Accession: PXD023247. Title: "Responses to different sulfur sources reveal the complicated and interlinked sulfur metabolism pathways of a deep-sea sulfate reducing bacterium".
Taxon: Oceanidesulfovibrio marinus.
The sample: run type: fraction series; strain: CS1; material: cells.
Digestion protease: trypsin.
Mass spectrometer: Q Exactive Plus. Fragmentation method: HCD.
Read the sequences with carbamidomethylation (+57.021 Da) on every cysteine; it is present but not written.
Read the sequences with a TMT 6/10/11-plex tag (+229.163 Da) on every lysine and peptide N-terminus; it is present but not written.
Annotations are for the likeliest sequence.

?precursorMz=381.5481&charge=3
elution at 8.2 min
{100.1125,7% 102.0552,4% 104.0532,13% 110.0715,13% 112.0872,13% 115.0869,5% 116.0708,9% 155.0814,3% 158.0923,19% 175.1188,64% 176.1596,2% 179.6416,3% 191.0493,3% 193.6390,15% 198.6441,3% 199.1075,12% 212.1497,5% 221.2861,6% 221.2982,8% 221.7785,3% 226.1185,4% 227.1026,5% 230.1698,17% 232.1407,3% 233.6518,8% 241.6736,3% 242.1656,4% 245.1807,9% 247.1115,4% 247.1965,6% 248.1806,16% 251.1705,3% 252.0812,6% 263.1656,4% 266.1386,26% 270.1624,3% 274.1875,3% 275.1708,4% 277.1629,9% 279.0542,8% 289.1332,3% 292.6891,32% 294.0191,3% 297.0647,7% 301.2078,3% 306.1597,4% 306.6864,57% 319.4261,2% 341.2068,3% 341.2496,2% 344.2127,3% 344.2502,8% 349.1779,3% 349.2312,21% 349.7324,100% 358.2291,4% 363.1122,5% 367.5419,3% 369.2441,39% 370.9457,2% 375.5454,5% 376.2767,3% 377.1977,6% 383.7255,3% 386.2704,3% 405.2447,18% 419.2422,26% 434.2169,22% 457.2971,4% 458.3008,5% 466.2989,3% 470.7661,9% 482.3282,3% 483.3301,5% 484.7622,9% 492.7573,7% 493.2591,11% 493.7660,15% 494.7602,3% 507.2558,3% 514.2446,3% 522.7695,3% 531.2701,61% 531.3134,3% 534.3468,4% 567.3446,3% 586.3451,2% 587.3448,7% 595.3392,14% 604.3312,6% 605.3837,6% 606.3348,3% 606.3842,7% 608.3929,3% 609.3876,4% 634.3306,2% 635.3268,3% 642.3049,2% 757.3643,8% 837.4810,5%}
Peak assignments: 175.1188 y1, 531.2701 y5, 306.6864 b3(2+), 266.1386 y5(2+), 419.2422 b6(2+), 434.2169 y4, 158.0923 y1-17, 230.1698 intact tag, 193.6390 b1(2+), 595.3392 b3-17, 104.0532 imm M, 112.0872 imm R-17, 484.7622 b7(2+), 233.6518 b2-17(2+), 757.3643 y7, 377.1977 y3, 375.5454 p-18(3+), 837.4810 b6, 306.1597 y2, 226.1185 int. PGA, 242.1656 b2(2+), 102.0552 imm E, 289.1332 y2-17, 386.2704 b1, 383.7255 b5(2+), 514.2446 y5-17, 466.2989 b2-17, 642.3049 y6-18
Top candidate: RPEPGAMR, very strong
Modifications: only the fixed ones; Formula: C45[13C]4H84N15[15N]O13S; Intensity explained: 43%; Backbone bonds with an ion: 7 of 7; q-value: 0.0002; Order not shown by the fragments: none